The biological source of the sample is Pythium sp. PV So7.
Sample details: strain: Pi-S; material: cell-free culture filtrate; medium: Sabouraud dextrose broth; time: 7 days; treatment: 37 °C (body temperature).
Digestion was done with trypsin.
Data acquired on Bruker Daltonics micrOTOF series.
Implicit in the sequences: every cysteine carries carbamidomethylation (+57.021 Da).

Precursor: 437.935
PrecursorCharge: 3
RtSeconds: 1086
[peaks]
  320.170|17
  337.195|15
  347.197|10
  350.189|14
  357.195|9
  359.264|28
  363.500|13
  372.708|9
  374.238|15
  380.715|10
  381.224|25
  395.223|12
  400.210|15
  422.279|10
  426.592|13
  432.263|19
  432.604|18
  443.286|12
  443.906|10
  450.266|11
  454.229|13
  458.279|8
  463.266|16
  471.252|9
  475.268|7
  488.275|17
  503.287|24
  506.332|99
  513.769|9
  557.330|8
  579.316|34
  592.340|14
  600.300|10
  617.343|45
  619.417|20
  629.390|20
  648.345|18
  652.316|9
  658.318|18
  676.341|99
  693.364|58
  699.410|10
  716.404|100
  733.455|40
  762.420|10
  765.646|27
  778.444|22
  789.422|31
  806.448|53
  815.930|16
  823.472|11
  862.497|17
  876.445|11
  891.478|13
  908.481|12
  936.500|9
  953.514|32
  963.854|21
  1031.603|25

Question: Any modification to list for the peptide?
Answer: No reportable modification.

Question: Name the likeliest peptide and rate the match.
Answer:
1) KAHLENIFLVK | 99%

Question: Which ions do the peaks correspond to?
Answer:
- y_3+, 359.26
- y_4+, 506.33
- y_5+, 619.42
- y_6+, 733.46
- y_7+, 862.50
- y_10++, 592.34
- b_3+, 337.20
- b_5+, 579.32
- b_6+, 693.36
- b_7+, 806.45
- b_8+, 953.51
- b_3-NH3+, 320.17
- b_4-H2O+, 432.26
- b_6-NH3+, 676.34
- b_7-NH3+, 789.42
- b_8-NH3+, 936.50

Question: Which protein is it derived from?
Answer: 4-hydroxy-tetrahydrodipicolinate synthase (Poli38472_002203, A0A8K1CH39, Pythium oligandrum), residues 278 to 288 (shared; other genes: 1).

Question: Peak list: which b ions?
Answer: b3, b5, b6, b7 and b8.

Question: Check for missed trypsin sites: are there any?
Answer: 1, namely after K1.